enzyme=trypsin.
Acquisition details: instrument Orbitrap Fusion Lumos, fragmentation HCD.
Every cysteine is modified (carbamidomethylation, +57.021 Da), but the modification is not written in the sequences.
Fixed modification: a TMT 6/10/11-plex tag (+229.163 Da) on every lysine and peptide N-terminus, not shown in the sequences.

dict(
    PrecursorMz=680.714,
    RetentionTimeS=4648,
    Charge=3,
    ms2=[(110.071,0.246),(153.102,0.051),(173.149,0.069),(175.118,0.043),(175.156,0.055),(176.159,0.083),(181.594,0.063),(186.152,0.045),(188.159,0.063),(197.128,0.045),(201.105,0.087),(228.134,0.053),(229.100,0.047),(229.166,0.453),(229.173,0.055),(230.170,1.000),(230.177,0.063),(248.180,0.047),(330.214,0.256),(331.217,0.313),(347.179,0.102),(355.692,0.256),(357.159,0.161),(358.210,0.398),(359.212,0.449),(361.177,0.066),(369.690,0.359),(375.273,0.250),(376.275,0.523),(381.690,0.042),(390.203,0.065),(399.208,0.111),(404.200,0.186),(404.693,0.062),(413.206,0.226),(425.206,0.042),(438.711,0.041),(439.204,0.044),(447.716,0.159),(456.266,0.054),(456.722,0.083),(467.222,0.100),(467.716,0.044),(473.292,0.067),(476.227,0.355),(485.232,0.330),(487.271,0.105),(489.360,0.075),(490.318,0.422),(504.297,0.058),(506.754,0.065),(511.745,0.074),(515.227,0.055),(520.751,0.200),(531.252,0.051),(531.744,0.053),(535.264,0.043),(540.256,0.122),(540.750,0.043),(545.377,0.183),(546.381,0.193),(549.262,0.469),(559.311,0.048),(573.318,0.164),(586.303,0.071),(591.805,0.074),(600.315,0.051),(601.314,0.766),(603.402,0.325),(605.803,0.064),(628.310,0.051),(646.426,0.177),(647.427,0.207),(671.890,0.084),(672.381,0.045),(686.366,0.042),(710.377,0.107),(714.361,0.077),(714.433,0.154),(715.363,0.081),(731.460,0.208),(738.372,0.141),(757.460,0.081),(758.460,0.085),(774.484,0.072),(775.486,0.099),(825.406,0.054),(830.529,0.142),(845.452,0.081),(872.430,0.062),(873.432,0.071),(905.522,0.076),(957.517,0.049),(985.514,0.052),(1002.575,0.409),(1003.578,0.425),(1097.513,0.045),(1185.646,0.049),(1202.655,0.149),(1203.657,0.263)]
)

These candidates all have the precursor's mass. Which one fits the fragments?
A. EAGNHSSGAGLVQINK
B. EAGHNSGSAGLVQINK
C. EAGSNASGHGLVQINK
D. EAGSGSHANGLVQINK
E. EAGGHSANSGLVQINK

Best fit: A
Matched b and y ions stand at 18 for A, 16 for B, 11 for C, 11 for D and 11 for E.

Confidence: very strong
Fragment assignments: 376.275 y1, 490.318 y2, 603.402 y3, 731.460 y4, 830.529 y5, 359.212 b1, 487.271 b3, 601.314 b4, 738.372 b5, 369.690 b5^2, 825.406 b6, 413.206 b6^2, 456.722 b7^2, 485.232 b8^2, 520.751 b9^2, 1097.513 b10, 549.262 b10^2, 605.803 b11^2, 473.292 y2-NH3, 714.433 y4-NH3, 361.177 b5-NH3^2, 404.200 b6-H2O^2, 404.693 b6-NH3^2, 447.716 b7-H2O^2, 476.227 b8-H2O^2, 511.745 b9-H2O^2, 540.256 b10-H2O^2, 540.750 b10-NH3^2, 331.217 a1, 573.318 a4, 710.377 a5, 228.134 internal VQ, 110.071 immonium H, 230.170 cleaved tag
Likely interfering peptide: EPMQTGIK (2+), giving 456.266 b2, 489.360 y2, 546.381 y3, 647.427 y4, 715.363 b4, 775.486 y5, 873.432 b6, 1003.578 y7